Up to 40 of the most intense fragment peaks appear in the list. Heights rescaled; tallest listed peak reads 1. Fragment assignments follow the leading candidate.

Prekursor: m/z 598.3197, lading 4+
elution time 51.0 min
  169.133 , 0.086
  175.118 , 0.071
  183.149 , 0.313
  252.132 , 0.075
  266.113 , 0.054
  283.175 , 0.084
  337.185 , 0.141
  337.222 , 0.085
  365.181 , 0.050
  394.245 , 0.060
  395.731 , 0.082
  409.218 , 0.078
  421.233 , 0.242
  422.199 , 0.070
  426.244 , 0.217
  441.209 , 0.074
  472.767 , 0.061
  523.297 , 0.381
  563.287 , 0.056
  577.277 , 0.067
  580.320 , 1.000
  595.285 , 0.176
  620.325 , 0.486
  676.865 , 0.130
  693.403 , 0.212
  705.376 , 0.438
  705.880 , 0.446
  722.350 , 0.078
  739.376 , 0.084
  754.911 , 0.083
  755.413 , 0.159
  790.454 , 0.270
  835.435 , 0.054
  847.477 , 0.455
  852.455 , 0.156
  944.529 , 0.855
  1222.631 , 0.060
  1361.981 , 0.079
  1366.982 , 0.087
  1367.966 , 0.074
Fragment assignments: 175.118 is y1, 252.132 is b3, 283.175 is int PGK, 395.731 is y8++, 409.218 is y4-NH3, 426.244 is y4, 441.209 is int PGSAGA, 472.767 is y10++, 523.297 is y5, 563.287 is y6-NH3, 577.277 is b8-H2O, 580.320 is y6, 595.285 is b8, 693.403 is y7, 790.454 is y8, 847.477 is y9, 944.529 is y10
Candidate: GPPGSAGAPGKDGLNGLPGPIGPPGPR (very likely)
Modifications: none; Molecular formula: C105H168N32O32; Calculated monoisotopic mass: 2389.2502 Da; Mass error: -0.2 ppm; Explained intensity: 55%; Cleavages seen: 10 of 26; Organism: Homo sapiens; Order taken from the database: G1-P3, G4-A8, P9-L17, P24-P26

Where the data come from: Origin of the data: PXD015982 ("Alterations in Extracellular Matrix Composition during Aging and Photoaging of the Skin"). The material is from Homo sapiens. Sample conditions: material: skin, hip; extract: insoluble ECM fraction (CNBr digest). Enzyme: trypsin. Measurements were performed with LTQ Orbitrap Velos as the instrument.